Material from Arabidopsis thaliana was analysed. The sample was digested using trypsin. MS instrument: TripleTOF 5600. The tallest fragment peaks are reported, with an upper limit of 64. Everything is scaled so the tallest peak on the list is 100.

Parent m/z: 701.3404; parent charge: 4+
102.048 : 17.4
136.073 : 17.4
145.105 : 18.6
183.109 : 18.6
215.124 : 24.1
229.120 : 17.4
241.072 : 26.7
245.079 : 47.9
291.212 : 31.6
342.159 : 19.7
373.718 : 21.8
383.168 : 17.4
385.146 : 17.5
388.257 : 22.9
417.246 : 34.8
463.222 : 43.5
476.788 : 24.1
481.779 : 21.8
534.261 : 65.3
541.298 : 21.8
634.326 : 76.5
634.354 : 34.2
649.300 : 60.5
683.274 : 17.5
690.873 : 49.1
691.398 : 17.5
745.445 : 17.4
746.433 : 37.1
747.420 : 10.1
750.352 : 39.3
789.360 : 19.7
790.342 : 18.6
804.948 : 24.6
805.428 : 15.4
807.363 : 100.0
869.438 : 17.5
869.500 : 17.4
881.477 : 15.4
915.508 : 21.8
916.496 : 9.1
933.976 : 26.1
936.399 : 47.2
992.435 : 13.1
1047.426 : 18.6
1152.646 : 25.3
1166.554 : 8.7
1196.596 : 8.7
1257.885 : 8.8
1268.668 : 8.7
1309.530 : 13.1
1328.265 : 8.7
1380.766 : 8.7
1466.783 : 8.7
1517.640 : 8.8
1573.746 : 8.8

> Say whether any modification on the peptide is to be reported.
Yes, the peptide carries an iTRAQ 4-plex tag on the N-terminus and an iTRAQ 4-plex tag on K1.

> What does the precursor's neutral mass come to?
M = (m/z − 1.00728) × 4 = 2801.332 Da.

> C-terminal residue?
Arginine, R.

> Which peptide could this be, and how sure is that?
[iTRAQ4plex]-K[iTRAQ4plex]NTNSFTADLLDEEEGTDASNSR, 99%

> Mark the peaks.
229.120 internal-DL
245.079 internal-DE
373.718 b4^2
417.246 b5^2
463.222 y4
534.261 y5
541.298 b7^2
634.326 b9^2
649.300 y6
690.873 b10^2
746.433 b4
747.420 b11^2
750.352 y7
789.360 y8-H2O
790.342 y8-NH3
807.363 y8
869.438 b13^2
933.976 b14^2
936.399 y9
1047.426 y10-H2O
1152.646 b8
1309.530 y12